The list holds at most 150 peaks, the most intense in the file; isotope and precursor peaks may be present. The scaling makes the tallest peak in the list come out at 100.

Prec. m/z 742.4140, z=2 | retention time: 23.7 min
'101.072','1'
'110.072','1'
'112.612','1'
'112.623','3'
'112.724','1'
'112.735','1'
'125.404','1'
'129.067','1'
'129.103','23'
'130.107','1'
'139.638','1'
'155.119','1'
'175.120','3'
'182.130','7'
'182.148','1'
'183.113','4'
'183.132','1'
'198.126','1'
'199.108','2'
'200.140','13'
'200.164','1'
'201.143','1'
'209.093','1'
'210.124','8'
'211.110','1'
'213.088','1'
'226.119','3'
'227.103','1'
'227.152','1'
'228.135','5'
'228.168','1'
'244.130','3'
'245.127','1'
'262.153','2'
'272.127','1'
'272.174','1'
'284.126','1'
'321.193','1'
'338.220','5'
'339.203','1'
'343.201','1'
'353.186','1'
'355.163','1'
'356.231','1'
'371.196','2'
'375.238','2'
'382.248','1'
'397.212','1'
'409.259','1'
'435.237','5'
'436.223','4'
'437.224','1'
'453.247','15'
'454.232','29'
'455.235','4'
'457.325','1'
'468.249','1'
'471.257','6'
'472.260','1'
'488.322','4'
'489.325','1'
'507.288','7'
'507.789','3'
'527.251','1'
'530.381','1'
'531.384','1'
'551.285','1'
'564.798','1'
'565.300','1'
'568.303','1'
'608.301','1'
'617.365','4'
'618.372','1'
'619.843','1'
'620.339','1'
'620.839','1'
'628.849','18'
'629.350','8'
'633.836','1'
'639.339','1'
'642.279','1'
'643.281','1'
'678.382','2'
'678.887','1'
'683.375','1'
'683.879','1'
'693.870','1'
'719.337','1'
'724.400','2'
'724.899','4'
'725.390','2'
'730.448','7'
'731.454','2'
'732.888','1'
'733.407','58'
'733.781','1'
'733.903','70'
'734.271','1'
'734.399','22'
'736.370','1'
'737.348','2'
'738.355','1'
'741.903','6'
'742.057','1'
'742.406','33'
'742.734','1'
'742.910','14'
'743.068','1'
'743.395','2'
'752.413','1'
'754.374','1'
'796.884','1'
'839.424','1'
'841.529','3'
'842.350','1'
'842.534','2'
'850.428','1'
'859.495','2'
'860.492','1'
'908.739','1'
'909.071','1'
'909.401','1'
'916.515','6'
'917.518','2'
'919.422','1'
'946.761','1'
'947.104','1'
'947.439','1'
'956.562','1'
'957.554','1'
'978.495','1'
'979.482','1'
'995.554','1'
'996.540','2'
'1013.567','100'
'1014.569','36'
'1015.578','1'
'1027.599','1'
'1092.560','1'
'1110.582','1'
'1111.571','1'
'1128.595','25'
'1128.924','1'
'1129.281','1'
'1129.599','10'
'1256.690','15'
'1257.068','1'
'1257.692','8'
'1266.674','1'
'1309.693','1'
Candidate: QVKDPGEIELLSR (99%)
Monoisotopic mass: 1482.8042 Da
Bonds covered: 12 of 12
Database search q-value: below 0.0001
Source protein: Xaa-Pro aminopeptidase (SAMN02745219_01744, A0A1M6GIC1)
Residues: 130-142
Residues the ladder does not order: none
Fragment annotation: y1 175.120, y2 262.153, y3 375.238, y4 488.322, y5 617.365, y6 730.448, y7 859.495, y8 916.515, y9 1013.567, y9^2+ 507.288, y10 1128.595, y10^2+ 564.798, y11 1256.690, y11^2+ 628.849, y12^2+ 678.382, b2 228.135, b3 356.231, b4 471.257, b7 754.374, y2-17 245.127, y9-18 995.554, y9-17 996.540, y10-18 1110.582, y10-17 1111.571, y11-18^2+ 619.843, y11-17^2+ 620.339, b2-18 210.124, b2-17 211.110, b3-18 338.220, b3-17 339.203, b4-18 453.247, b4-17 454.232, b5-17 551.285, b6-17 608.301, b7-18 736.370, b7-17 737.348, b8-17 850.428, b9-18 978.495, b9-17 979.482, b10-17 1092.560, a1 101.072, a2 200.140, precursor-18^2+ 733.407, precursor-17^2+ 733.903, internal DP 213.088, internal KD 244.130, internal PGE 284.126, internal VKD 343.201, internal PGEI 397.212, internal PGEIEL 639.339, a2 isotope 201.143, b4-17 isotope 455.235, b4 isotope 472.260, y4 isotope 489.325, y9^2+ isotope 507.789, y10^2+ isotope 565.300, y5 isotope 618.372, y11-17^2+ isotope 620.839, y11^2+ isotope 629.350, y12^2+ isotope 678.887, y6 isotope 731.454, precursor-17^2+ isotope 734.399, b7-17 isotope 738.355, y7 isotope 860.492, y8 isotope 917.518, y9 isotope 1014.569, y9 2nd isotope 1015.578, y10 isotope 1129.599, y11 isotope 1257.692

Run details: Source species: Desulfofundulus sp. TPOSR. Sample conditions: strain: TPOSR (DSM 110707); genome: GCF_011393055.1; material: cells; treatment: lactate (20 mM) as electron donor; time: mid-exponential phase. The digest was prepared with trypsin. Mass spectrometer: Orbitrap Exploris 480. Fragmentation method: HCD.